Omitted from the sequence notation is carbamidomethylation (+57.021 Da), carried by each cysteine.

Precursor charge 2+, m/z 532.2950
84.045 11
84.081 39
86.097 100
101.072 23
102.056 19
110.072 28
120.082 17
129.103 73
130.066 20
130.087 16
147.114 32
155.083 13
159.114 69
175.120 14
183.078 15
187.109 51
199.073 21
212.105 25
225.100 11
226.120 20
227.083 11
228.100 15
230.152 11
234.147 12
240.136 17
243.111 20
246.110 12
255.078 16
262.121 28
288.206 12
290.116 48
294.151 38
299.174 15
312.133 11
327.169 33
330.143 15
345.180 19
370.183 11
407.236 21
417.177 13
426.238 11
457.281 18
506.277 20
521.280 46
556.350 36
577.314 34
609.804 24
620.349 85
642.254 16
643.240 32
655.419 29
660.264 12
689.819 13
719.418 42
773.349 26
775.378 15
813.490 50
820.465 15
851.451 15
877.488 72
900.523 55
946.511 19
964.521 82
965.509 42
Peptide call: VSGTVVNIM[Oxidation]K
ID confidence: 0.99
Modified residues: oxidation on M9
Mass error: +1.0 ppm
Intensity explained: 64%
Stretches of unproven order: none
Labelled peaks:
| m/z | ion |
|---|---|
| 84.08 | imm. K-NH3 |
| 86.10 | imm. L/I |
| 129.10 | y1-H2O |
| 130.09 | y1-NH3 |
| 147.11 | y1 |
| 159.11 | a2 |
| 187.11 | b2 |
| 226.12 | b3-H2O |
| 228.10 | SGT-H2O internal |
| 230.15 | y2-CH4SO |
| 246.11 | SGT internal |
| 294.15 | y2 |
| 327.17 | b4-H2O |
| 345.18 | b4 |
| 407.24 | y3 |
| 426.24 | b5-H2O |
| 457.28 | y4-CH4SO |
| 521.28 | y4 |
| 556.35 | y5-CH4SO |
| 620.35 | y5 |
| 655.42 | y6-CH4SO |
| 719.42 | y6 |
| 813.49 | y8-CH4SO |
| 820.47 | y7 |
| 877.49 | y8 |
| 900.52 | y9-CH4SO |
| 946.51 | y9-H2O |
| 964.52 | y9 |
| 965.51 | y9 isotope |

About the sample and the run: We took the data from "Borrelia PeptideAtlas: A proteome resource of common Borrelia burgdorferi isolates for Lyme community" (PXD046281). The material is from Borreliella burgdorferi.